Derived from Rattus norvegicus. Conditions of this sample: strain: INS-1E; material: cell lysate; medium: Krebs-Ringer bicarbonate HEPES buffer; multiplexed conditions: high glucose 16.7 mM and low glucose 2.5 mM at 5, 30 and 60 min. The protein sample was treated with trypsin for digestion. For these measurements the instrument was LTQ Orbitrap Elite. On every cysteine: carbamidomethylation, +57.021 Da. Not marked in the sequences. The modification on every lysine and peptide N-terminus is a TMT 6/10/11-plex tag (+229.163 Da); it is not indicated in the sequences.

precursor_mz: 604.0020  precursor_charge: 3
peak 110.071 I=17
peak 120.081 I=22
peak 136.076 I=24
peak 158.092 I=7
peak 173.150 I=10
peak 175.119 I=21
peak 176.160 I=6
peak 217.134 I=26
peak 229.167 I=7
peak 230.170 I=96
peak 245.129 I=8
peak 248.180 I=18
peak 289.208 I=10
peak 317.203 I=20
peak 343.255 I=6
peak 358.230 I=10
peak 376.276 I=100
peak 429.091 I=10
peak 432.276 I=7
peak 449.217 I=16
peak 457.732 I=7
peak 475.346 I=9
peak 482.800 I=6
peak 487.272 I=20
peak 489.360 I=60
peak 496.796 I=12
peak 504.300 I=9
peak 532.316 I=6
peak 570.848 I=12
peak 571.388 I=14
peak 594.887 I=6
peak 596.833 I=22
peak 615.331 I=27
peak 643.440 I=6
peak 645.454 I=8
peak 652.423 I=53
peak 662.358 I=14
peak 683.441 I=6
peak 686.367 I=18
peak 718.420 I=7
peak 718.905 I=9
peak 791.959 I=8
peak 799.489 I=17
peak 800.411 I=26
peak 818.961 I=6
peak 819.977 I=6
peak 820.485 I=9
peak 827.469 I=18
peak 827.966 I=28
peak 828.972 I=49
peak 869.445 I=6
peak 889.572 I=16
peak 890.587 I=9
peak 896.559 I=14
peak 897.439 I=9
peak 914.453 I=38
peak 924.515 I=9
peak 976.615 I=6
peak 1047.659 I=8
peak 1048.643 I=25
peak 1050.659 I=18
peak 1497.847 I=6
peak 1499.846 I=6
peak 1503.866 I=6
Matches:
1. QEQANNPFYIK (confidence 0.99)
PTMs: only the fixed ones; Molecular formula: C77[13C]8H130N18[15N]2O23; Calculated mass: 1808.9827 Da; Matched intensity: 49%; Backbone bonds with an ion: 10 of 10; Protein match: AP-3 complex subunit delta-1 (Ap3d1, F7F0K5); Residues: 674-684; Protein's organism: Rattus norvegicus; Residues whose order the peaks leave open: none
Matched peaks: imm. F = 120.081 | imm. Y = 136.076 | internal-PF-28 = 217.134 | whole tag = 230.170 | internal-PF = 245.129 | b1 = 358.230 | y1 = 376.276 | b2 = 487.272 | y2 = 489.360 | b3 = 615.331 | y3 = 652.423 | b4 = 686.367 | y4 = 799.489 | b5 = 800.411 | b6 = 914.453